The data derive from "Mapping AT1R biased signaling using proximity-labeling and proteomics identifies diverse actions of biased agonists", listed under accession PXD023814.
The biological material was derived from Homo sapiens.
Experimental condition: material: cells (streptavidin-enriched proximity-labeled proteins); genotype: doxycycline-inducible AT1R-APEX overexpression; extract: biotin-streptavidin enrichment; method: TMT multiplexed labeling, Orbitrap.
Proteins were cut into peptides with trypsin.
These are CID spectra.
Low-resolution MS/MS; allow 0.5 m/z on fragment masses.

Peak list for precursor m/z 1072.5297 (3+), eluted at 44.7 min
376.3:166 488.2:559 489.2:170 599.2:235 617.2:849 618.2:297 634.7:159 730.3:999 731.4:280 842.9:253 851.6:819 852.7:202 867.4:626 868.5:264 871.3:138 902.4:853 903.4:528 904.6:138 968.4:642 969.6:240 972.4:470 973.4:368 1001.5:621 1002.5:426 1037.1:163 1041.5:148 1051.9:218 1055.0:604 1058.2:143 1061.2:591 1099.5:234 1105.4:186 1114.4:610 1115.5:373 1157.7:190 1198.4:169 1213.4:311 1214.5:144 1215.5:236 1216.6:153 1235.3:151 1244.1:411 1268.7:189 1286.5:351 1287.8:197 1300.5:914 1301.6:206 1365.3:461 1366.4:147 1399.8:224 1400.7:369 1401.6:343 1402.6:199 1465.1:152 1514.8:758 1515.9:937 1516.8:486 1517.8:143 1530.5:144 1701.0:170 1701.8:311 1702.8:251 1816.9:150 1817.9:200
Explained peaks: 730.3 = y6 or b4, 1300.5 = y11, 902.4 = b6, 617.2 = y5 or b3, 851.6 = y15²⁺, 1514.8 = b12, 968.4 = y8, 867.4 = y7, 1001.5 = b7, 1114.4 = b8, 488.2 = y4, 903.4 = b6 13C, 1002.5 = b7 13C, 1115.5 = b8 13C, 1400.7 = b24²⁺, 1286.5 = b10, 1401.6 = y12, 1213.4 = y10, 868.5 = y7 13C, 969.6 = y8 13C, 1215.5 = b9, 599.2 = y5-H2O or b3-H2O, 1099.5 = y9, 1399.8 = b11, 1051.9 = y19²⁺, 1301.6 = y11 13C, 1402.6 = y12 13C, 1157.7 = y21²⁺, 489.2 = y4 13C, 1216.6 = b9 13C, 1214.5 = y10 13C
Interpretation: [TMT6plex]-NLC[Carbamidomethyl]IGDVITAIDGENTSNMTHLEAQNR [0.99]
Mods: a TMT 6/10/11-plex tag on the N-terminus and carbamidomethylation on C3
Formula: C129[13C]4H220N39[15N]O48S2
Error: +3.8 ppm
Explained intensity: 60%
Bond coverage: 15 of 26
Species: Homo sapiens
Cleavage: one end was not made by the enzyme